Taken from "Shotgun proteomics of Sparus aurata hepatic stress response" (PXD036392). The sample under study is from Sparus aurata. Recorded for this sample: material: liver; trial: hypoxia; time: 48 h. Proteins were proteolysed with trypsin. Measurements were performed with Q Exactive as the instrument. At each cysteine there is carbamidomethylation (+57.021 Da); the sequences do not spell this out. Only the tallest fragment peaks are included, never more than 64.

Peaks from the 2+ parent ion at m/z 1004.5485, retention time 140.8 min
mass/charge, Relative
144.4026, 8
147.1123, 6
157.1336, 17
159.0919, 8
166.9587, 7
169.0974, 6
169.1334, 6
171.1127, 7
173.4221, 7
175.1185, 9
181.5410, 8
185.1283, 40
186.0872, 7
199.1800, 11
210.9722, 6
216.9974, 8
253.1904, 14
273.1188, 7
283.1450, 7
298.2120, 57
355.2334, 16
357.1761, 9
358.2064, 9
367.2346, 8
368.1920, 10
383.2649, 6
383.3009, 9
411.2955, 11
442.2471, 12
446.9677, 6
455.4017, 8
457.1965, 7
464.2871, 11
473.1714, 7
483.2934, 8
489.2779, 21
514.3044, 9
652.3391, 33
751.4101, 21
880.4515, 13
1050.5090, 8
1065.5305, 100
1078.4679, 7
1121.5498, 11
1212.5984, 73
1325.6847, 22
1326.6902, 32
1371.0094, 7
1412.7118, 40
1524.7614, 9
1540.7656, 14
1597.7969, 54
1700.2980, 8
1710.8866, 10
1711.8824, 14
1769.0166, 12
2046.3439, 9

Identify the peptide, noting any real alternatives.
LAIIGQSLFGQEVYSNLR (0.99)

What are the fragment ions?
a2 at 157.1336; IG internal at 171.1127; y1 at 175.1185; b2 at 185.1283; GQ internal at 186.0872; GQS internal at 273.1188; b3 at 298.2120; AIIG internal at 355.2334; QEV internal at 357.1761; a4 at 383.3009; b4 at 411.2955; y4 at 489.2779; y5 at 652.3391; y6 at 751.4101; y7 at 880.4515; y9 at 1065.5305; y10 at 1212.5984; y11 at 1325.6847; y11 isotope at 1326.6902; y12 at 1412.7118; y13 at 1540.7656; y14 at 1597.7969; y15 at 1710.8866; y15 isotope at 1711.8824

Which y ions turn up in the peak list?
y1, y4, y5, y6, y7, y9, y10, y11, y12, y13, y14 and y15.

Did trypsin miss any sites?
It has none.